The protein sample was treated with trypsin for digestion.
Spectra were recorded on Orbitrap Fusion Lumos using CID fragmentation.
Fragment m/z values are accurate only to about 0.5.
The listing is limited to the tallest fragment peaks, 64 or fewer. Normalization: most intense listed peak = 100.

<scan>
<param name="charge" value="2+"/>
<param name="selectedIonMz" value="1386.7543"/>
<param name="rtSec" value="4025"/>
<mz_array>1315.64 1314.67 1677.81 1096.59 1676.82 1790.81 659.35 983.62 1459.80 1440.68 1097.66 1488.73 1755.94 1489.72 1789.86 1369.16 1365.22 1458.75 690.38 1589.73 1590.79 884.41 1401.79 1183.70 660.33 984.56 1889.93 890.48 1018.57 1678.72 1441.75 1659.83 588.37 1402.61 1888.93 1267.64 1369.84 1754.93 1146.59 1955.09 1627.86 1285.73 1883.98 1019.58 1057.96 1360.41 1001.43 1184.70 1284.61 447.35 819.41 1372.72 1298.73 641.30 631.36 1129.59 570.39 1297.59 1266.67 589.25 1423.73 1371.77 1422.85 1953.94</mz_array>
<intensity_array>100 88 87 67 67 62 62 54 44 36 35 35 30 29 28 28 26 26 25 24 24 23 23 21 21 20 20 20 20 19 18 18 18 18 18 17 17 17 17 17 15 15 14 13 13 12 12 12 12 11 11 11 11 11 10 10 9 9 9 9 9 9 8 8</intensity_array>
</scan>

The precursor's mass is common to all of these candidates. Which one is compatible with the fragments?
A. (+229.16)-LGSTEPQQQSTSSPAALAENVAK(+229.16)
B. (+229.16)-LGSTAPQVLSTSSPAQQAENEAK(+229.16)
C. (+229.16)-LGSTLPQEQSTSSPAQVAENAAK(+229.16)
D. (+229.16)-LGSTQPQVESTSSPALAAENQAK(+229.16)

Select B ((+229.16)-LGSTAPQVLSTSSPAQQAENEAK(+229.16)).

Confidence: almost certain
Identified fragments: y2 +AK(+229.16) 447.35; y4 +NE 690.38; y5 +E 819.41; y6 +A 890.48; y7 +Q 1018.57; y8 +Q 1146.59; y10 +PA 1314.67; y11 +S 1401.79; y12 +S 1488.73; y13 +T 1589.73; y14 +S 1676.82; y15 +L 1789.86; y16 +V 1888.93; b4 588.37; b5 +A 659.35; b7 +PQ 884.41; b8 +V 983.62; b9 +L 1096.59; b10 +S 1183.70; b11 +T 1284.61; b12 +S 1371.77; b13 +S 1458.75; b16 +PAQ 1754.93; b18 +QA 1953.94; y7-NH3 1001.43; y8-NH3 1129.59; y10-NH3 1297.59; y14-NH3 1659.83; b4-H2O 570.39; b5-H2O 641.30; b11-H2O 1266.67; b11-NH3 1267.64; b13-H2O 1440.68; a5 631.36; b4 isotope 589.25; b5 isotope 660.33; b8 isotope 984.56; y7 isotope 1019.58; b9 isotope 1097.66; b10 isotope 1184.70; y11 isotope 1402.61; y12 isotope 1489.72; y13 isotope 1590.79; y14 isotope 1677.81; y16 isotope 1889.93